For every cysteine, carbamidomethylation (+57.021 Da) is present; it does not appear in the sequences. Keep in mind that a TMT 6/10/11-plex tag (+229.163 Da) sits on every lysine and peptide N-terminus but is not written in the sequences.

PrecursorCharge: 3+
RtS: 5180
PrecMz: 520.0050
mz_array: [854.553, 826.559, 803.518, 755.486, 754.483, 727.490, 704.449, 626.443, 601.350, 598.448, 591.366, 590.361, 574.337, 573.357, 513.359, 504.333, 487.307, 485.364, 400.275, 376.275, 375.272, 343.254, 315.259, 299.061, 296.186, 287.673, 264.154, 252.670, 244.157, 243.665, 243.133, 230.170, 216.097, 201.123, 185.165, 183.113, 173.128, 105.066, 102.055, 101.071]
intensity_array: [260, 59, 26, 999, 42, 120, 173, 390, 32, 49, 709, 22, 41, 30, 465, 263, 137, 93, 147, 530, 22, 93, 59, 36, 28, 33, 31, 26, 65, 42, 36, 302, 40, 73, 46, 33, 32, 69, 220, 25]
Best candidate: IGLLEVLSQK (99%)
Chemical formula: C66[13C]8H130N14[15N]2O19; Monoisotopic mass: 1556.9907 Da; Precursor mass error: +1.6 ppm; Intensity explained: 94%; Peptide ends: one end was not made by the enzyme
Peak annotations: 376.275 is y1; 504.333 is y2; 252.670 is y2++; 591.366 is y3; 296.186 is y3++; 704.449 is y4; 803.518 is y5; 343.254 is b1; 400.275 is b2; 513.359 is b3; 626.443 is b4; 755.486 is b5; 854.553 is b6; 487.307 is y2-NH3; 244.157 is y2-NH3++; 573.357 is y3-H2O; 574.337 is y3-NH3; 287.673 is y3-NH3++; 315.259 is a1; 485.364 is a3; 598.448 is a4; 727.490 is a5; 826.559 is a6; 173.128 is LS-CO internal; 183.113 is LS-H2O internal; 201.123 is LS internal; 216.097 is SQ internal; 243.133 is LE internal; 101.071 is immonium Q; 102.055 is immonium E; 230.170 is tag ion

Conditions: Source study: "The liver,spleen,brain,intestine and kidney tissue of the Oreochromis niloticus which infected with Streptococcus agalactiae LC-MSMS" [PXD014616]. The analysed material came from Oreochromis niloticus niloticus. Sample details: fraction: 10. enzyme=trypsin. MS/MS on Q Exactive, fragmentation by HCD.